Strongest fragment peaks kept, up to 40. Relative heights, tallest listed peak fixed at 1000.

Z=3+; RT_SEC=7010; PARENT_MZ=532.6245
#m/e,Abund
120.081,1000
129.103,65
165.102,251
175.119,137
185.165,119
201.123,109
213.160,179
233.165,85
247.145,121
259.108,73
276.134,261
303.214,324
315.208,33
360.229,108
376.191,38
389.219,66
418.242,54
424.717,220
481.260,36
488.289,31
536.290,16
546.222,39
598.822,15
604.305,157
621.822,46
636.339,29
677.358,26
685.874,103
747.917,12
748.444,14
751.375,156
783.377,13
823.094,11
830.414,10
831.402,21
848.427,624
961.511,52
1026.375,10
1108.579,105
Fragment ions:
120.08 → imm(F)
175.12 → y1
185.17 → internal LV-CO
213.16 → internal LV
247.15 → internal VF
259.11 → b2-NH3
276.13 → b2
303.21 → y2
360.23 → internal LVF
376.19 → y6^2
389.22 → b3
418.24 → y3
424.72 → y7^2
481.26 → y8^2
488.29 → b4
546.22 → internal PFADD
604.31 → y5
748.44 → b6
751.38 → y6
830.41 → y7-H2O
831.40 → y7-NH3
848.43 → y7
961.51 → y8
1108.58 → y9
Best match: FQLVFLPFADDKR
ID confidence: 0.99
Modified residues: none | Molecular formula: C77H114N18O19 | Calculated mass: 1594.8508 Da | Mass error: +0.6 ppm | Share of listed intensity explained: 83% | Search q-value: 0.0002 | Residues whose order the peaks leave open: F1-Q2, A9-D10

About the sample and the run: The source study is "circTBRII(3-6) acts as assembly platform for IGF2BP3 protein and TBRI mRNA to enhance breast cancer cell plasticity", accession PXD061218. Sampled organism(s): Homo sapiens. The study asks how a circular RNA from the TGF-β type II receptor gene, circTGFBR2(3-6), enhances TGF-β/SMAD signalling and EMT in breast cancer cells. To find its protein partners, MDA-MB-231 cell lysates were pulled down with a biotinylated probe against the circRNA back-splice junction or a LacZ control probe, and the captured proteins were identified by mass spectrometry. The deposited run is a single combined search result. Sample conditions: strain: MDA-MB-231; material: cell lysate; extract: RNA pull-down with biotinylated antisense probe, on-bead tryptic digest. Digestion protease: trypsin. How were the spectra acquired? On Orbitrap Exploris 480, using HCD.